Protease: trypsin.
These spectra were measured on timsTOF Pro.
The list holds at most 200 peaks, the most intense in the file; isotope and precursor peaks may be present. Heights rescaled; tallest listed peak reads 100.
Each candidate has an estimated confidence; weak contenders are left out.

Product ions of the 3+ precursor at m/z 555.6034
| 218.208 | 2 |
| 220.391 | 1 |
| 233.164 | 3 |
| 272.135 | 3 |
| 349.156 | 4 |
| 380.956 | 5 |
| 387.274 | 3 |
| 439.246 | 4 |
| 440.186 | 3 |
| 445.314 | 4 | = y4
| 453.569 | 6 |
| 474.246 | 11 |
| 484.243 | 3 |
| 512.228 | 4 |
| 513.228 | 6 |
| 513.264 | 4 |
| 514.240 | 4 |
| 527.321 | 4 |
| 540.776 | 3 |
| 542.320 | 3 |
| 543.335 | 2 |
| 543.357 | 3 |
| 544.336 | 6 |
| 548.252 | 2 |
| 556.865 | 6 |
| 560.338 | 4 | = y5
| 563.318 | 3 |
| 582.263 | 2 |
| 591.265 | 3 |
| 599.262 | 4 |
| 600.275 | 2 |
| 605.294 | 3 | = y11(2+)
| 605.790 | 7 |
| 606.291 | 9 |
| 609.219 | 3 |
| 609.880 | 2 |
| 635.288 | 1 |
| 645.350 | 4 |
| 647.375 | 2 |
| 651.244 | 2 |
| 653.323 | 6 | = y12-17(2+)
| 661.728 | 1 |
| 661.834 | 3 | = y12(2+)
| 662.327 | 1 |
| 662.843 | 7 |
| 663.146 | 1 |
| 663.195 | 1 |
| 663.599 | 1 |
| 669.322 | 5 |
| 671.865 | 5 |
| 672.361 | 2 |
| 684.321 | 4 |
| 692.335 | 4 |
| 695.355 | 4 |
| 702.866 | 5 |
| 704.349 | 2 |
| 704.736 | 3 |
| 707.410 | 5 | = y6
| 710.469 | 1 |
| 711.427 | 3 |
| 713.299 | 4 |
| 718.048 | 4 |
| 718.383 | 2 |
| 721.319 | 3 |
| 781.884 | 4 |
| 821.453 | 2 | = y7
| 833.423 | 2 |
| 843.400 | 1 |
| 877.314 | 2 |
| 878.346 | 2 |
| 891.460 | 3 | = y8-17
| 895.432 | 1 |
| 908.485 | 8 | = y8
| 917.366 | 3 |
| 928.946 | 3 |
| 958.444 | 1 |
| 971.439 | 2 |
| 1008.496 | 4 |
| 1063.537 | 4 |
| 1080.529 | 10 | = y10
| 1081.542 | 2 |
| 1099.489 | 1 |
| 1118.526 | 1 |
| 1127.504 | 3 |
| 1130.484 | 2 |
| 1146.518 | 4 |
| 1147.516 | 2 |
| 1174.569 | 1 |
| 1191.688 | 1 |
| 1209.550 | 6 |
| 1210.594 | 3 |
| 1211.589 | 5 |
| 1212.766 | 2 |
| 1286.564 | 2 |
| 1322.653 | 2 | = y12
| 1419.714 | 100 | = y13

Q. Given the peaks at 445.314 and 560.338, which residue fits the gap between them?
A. A gap of 115.024 fits aspartate (D), residue mass 115.027.

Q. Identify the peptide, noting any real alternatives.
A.
* NMPLEGDSNFDGLKK (near certain, 99%)

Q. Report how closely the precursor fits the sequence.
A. The computed m/z is 555.6031; the error is therefore +0.5 ppm.

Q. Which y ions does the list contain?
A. y4, y5, y6, y7, y8, y10, y11, y12 and y13.